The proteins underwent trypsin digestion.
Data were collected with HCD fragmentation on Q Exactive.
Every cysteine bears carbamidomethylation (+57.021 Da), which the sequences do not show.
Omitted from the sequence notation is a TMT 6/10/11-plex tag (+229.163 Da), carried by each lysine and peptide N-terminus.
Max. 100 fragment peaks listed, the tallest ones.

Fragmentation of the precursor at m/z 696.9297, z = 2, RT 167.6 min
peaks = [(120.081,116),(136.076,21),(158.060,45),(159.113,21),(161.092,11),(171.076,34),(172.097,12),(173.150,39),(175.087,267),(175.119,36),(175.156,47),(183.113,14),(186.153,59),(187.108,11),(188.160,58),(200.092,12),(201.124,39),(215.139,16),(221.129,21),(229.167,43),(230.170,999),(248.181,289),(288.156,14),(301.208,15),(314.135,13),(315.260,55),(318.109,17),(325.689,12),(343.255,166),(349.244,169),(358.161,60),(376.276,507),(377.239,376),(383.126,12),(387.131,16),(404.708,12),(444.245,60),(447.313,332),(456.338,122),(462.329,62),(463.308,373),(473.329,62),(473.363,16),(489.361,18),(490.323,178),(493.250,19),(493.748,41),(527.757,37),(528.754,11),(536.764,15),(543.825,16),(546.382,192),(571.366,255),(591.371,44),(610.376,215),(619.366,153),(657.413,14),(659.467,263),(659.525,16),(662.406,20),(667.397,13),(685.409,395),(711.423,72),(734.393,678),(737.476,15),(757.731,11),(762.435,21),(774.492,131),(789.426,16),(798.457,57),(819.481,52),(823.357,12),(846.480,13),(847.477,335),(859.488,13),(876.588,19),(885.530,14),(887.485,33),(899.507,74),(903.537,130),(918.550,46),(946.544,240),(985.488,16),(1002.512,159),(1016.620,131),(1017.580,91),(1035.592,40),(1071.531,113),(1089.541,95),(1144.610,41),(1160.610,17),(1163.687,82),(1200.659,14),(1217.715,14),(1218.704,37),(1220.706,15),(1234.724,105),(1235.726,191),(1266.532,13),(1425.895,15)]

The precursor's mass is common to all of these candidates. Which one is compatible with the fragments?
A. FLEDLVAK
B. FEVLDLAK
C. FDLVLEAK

(A)
Totals of matched b and y ions: 14 for A, 6 for B and 6 for C.

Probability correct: 99%
Peak identities: 120.08 [imm F], 230.17 [whole tag], 349.24 [a1], 358.16 [internal LED], 376.28 [y1], 377.24 [b1], 447.31 [y2], 462.33 [a2], 490.32 [b2], 546.38 [y3], 591.37 [a3], 619.37 [b3], 659.47 [y4], 734.39 [b4], 774.49 [y5], 819.48 [a5], 847.48 [b5], 885.53 [y6-H2O], 903.54 [y6], 918.55 [a6], 946.54 [b6], 1016.62 [y7], 1017.58 [b7]